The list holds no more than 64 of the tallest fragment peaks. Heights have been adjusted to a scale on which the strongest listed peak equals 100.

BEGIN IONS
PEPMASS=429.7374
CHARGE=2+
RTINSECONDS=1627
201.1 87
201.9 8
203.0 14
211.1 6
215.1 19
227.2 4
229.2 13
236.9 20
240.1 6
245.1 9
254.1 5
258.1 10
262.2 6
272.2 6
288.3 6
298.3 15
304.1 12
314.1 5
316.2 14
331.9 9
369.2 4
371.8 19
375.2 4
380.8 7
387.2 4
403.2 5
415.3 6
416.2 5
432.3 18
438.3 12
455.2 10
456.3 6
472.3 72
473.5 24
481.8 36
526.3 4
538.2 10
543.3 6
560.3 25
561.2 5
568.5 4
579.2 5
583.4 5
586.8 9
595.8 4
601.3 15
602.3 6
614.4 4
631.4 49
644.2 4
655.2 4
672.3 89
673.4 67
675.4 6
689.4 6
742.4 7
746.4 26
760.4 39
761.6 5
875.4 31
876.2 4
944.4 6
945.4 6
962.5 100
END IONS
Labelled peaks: {"y4(2+)": 236.9, "b3-18": 240.1, "y2-17": 245.1, "b3": 258.1, "y2": 262.2, "b4-18": 369.2, "y3": 375.2, "b4": 387.2, "y4-17": 455.2, "y4": 472.3, "y4 isotope": 473.5, "b6-18": 579.2, "y5-18": 583.4, "y5": 601.3, "y5 isotope": 602.3, "y6": 672.3}
Best match: SVAEPISR
Match confidence: 85%
Close rivals: something unlisted [15%]
Modifications: none; Elemental formula: C36H63N11O13; Mass error: -0.5 ppm; Intensity explained: 27%; Bond coverage: 5 of 7; Observed mass: 857.460 Da; Stretches of unproven order: S1-V2, S7-R8

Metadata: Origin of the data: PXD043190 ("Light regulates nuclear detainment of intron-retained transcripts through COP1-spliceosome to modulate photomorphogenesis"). The sample originates from Arabidopsis thaliana. Conditions of this sample: genotype: DCS5 overexpression (YFP tag); treatment: immunoprecipitation bait DCS5 (YFP tag). Digestion of the proteins employed trypsin. Run on Orbitrap Fusion, fragmented with HCD. The fragment scans are low resolution (about ±0.5 m/z).